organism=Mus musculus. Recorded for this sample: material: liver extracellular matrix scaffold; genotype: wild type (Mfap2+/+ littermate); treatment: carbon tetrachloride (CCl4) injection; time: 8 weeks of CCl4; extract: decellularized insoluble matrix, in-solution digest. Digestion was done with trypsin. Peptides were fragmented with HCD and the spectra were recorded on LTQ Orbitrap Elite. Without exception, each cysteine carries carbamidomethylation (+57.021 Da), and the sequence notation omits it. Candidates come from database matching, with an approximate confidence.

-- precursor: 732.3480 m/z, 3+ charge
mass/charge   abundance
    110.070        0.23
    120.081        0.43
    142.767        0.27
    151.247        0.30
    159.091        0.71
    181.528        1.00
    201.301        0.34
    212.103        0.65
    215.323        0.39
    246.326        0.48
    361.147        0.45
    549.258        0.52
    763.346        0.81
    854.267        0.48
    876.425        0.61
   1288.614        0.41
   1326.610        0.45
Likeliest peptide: LGQYSFPNPEWLDVSEDAK - tentative, 60%
Observed mass: 2194.022 Da
Assignments: imm F (120.081); imm W (159.091); PN internal (212.103); b5 (549.258); y7 (763.346); y8 (876.425); y11 (1288.614)